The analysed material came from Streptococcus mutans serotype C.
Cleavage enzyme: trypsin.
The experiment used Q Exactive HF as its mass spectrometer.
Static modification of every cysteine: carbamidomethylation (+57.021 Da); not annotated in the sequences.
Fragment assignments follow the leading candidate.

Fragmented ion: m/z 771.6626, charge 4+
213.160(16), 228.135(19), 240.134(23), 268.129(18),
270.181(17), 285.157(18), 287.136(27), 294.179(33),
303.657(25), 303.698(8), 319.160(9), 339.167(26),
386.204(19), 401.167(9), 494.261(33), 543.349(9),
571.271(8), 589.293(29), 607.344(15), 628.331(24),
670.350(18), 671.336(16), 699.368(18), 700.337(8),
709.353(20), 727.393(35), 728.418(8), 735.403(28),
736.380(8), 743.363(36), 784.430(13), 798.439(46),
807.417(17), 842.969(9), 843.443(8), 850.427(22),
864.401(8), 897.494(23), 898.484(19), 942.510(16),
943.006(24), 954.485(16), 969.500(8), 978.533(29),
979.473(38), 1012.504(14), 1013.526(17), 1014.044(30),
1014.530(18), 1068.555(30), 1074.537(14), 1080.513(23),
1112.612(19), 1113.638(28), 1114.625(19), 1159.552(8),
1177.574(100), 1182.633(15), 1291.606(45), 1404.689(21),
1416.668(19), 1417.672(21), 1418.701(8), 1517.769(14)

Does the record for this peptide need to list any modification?
Yes, this peptide carries deamidation on N3.

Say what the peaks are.
  294.179 y2
  494.261 y4
  607.344 y5
  735.403 y6
  850.427 y7
  979.473 y8
  1080.513 y9
  1177.574 y10
  589.293 y10++
  1291.606 y11
  1404.689 y12
  1517.769 y13
  628.331 b6
  727.393 b7
  798.439 b8
  897.494 b9
  1068.555 b11
  1159.552 y10-H2O
  943.006 y17-H2O++
  213.160 internal IV
  228.135 internal QV
  270.181 internal VAV
  285.157 internal AVN
  287.136 internal TGQ
  386.204 internal NGIT
  401.167 internal N[Deamidated]GDI

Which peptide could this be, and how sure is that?
VKN[Deamidated]GDIVAVNGITGQVIINPTEDQIAEFK
P(correct): 0.90